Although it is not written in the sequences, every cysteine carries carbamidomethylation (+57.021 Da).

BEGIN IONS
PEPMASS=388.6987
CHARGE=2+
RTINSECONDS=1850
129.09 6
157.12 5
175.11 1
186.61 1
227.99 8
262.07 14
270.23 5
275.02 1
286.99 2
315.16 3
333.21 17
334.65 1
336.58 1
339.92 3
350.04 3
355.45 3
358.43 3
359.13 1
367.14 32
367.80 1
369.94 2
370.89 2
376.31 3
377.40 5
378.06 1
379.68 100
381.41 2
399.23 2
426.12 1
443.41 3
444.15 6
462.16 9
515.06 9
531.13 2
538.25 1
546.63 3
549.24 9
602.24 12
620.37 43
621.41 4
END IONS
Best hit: INSEASR (0.95)
Modified residues: none
Formula: C30H53N11O13
Matched intensity: 56%
Protein's organism: Mus musculus
Neutral mass: 775.383 Da
Residues whose order the peaks leave open: I1-N2
Peak labels: 157.12: y1-H2O; 175.11: y1; 227.99: b2; 262.07: y2; 333.21: y3; 379.68: precursor-H2O²⁺; 462.16: y4; 515.06: b5; 549.24: y5; 602.24: b6

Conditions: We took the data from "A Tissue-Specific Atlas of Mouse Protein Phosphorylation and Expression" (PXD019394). Material from Mus musculus was analysed. Experimental condition: run type: fraction series; material: testis; extract: phosphopeptides, SCX-IMAC enrichment; fraction: 4. Cleavage enzyme: trypsin. The peptide ions were fragmented by CID; the mass spectrometer was LTQ Orbitrap. MS2 resolution: low (0.5 m/z tolerance).